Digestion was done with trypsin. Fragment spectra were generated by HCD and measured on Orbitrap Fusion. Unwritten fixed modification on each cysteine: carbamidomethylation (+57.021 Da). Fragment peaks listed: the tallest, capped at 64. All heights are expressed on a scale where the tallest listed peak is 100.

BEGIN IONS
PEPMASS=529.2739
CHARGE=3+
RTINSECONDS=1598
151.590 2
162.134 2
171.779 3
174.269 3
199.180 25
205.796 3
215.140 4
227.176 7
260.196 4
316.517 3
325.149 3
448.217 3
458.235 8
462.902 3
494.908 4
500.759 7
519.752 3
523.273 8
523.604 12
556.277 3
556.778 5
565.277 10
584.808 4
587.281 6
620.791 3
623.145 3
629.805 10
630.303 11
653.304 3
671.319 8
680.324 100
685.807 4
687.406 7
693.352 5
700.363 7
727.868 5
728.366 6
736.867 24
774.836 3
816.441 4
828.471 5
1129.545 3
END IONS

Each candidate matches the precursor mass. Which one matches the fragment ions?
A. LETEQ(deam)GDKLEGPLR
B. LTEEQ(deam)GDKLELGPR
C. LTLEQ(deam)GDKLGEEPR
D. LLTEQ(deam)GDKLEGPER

D, which is LLTEQ(deam)GDKLEGPER.

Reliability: 0.99
Fragment assignments: 680.32 -> y12++ | 199.18 -> a2 | 736.87 -> y13++ | 523.60 -> precursor-NH3+++ | 630.30 -> y11++ 13C | 565.28 -> y10++ | 629.81 -> y11++ | 523.27 -> precursor-H2O+++ | 458.24 -> y4 | 671.32 -> y12-H2O++ | 500.76 -> y9++ | 227.18 -> b2 | 700.36 -> y6 | 587.28 -> y5 | 728.37 -> y13-H2O++ 13C | 727.87 -> y13-H2O++ | 828.47 -> y7 | 215.14 -> int. LT | 1129.55 -> y10 | 620.79 -> y11-H2O++ | 556.28 -> b10-NH3++